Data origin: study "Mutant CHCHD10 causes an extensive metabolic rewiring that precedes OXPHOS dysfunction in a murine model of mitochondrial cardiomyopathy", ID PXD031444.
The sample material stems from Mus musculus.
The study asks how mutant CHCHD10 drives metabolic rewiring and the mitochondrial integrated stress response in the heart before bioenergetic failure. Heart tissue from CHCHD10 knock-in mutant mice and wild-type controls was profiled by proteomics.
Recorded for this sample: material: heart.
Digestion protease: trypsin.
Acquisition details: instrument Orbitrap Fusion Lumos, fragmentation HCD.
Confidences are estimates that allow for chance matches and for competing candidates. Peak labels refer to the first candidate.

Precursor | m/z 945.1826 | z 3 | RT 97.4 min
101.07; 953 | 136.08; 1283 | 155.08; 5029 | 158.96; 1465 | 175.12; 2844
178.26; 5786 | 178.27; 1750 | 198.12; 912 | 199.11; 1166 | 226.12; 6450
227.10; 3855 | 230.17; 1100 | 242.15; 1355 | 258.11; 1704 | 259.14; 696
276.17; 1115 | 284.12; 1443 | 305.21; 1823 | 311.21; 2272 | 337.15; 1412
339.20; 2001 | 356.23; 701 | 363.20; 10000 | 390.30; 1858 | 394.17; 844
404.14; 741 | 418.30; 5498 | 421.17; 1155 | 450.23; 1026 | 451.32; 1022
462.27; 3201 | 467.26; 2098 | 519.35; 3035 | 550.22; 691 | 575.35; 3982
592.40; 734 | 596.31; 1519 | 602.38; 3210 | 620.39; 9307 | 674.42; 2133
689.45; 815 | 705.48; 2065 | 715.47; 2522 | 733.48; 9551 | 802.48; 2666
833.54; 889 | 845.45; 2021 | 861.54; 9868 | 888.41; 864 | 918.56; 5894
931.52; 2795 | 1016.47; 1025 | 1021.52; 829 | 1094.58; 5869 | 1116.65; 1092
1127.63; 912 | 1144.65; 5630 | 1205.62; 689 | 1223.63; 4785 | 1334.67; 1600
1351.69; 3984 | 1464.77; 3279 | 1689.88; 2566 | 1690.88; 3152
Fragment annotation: 175.12: y1 +R; 276.17: y2 +T; 363.20: y3 +S; 462.27: y4 +V; 575.35: y5 +L; 674.42: y6 +V; 802.48: y7 +Q; 931.52: y8 +E; 1094.58: y9 +Y; 1223.63: y10 +E; 1351.69: y11 +Q; 1464.77: y12 +L; 1689.88: y15 +PGA; 845.45: y15^2; 418.30: b1 +(tmtpro)-I; 519.35: b2 +T; 620.39: b3 +T; 733.48: b4 +I; 861.54: b5 +Q; 918.56: b6 +G; 1144.65: b8 +PE; 259.14: y2-NH3; 1205.62: y10-H2O; 1334.67: y11-NH3; 602.38: b3-H2O; 715.47: b4-H2O; 1127.63: b8-NH3; 390.30: a1; 592.40: a3; 705.48: a4; 833.54: a5; 1116.65: a8; 155.08: internal GP; 199.11: internal PE-CO; 226.12: internal PGA; 227.10: internal PE; 242.15: internal IQ; 258.11: internal QE; 284.12: internal GPE; 339.20: internal PGAL; 421.17: internal QEY; 467.26: internal PGALQ; 550.22: internal QEYE; 596.31: internal PGALQE; 101.07: Imm-Q; 136.08: Imm-Y; 305.21: intact tag; 1690.88: y15 M+1
Proposed peptide: (tmtpro)-ITTIQGPEPGALQEYEQVLVSTR
Confidence: 99%
Monoisotopic mass: 2832.5194 Da; Explained intensity: 87%; Bonds covered: 19 of 22; Residues whose order the peaks leave open: P7-E8, P9-A11